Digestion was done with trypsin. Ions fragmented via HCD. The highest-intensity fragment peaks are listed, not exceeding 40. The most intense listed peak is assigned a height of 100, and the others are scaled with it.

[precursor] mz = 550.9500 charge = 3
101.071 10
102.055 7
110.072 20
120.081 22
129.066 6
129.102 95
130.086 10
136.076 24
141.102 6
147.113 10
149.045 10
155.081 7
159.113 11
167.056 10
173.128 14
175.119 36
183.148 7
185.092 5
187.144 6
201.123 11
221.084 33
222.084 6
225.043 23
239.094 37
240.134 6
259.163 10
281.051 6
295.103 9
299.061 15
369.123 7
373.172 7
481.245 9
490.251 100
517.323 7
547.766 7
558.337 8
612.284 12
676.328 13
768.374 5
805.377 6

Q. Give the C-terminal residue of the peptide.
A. Arginine, i.e. R.

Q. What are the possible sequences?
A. LSVKEDPSYDSVRR [probable, 90%]

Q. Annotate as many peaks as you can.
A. {"E immonium": 102.055, "Y immonium": 136.076, "a2+": 173.128, "y1+": 175.119, "b2+": 201.123, "y4++": 259.163, "KED internal": 373.172, "y8-H2O++": 481.245, "y8++": 490.251, "y4+": 517.323, "y9++": 547.766, "y10++": 612.284, "y11++": 676.328}

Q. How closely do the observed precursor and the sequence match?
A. The calculated m/z equals 550.9530; accordingly, the error equals -5.5 ppm.

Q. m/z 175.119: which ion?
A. Identity of m/z 175.119: y1+ - the last residue (R), charge 1+.

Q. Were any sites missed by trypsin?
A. Missed sites: 2, after K4 and R13.

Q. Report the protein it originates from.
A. Friend leukemia integration 1 transcription factor (FLI1, Q01543), residues 214 to 227.